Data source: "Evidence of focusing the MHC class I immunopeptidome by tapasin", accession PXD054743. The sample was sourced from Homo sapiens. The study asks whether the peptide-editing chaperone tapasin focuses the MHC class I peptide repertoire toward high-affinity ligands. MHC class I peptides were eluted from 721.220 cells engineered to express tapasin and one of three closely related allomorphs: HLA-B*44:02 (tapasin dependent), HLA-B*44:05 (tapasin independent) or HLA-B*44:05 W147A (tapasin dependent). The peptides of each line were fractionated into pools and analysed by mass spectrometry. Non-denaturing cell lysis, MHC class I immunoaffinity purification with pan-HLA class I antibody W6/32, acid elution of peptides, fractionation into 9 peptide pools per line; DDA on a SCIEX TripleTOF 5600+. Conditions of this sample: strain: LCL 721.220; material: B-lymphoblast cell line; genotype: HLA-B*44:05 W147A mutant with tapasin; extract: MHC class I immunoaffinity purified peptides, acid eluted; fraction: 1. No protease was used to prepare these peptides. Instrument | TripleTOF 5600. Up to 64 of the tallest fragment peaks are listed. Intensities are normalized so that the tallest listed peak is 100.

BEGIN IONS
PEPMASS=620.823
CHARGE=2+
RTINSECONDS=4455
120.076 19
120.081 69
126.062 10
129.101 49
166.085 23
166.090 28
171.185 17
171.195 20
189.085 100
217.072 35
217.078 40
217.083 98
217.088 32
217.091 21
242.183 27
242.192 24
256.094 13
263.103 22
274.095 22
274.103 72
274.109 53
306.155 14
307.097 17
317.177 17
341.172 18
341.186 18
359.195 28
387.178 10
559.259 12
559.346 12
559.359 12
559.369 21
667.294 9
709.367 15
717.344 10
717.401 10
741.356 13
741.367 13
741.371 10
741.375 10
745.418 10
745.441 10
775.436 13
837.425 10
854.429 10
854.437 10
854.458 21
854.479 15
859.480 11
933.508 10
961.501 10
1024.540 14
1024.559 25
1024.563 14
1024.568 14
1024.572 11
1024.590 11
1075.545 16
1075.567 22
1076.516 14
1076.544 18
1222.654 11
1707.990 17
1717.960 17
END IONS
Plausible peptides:
* SEGLLKFWNF, probability 99%
Modifications: none
Calculated mass: 1239.6288 Da
Explained intensity: 36%
Backbone bonds with an ion: 7 of 9
Protein: WD repeat-containing protein 36 (WDR36, Q8NI36)
Measured neutral mass: 1239.631 Da
Order not fixed by the main ion series: S1-E2, K6-F7
Fragment matches: 120.081 [immonium F], 166.085 [y1], 189.085 [a2], 217.083 [b2], 256.094 [b3-H2O], 263.103 [y2-NH3], 274.103 [b3], 741.371 [y5], 775.436 [b7], 837.425 [y6-NH3], 854.458 [y6], 961.501 [b8], 1024.563 [y8], 1075.567 [b9]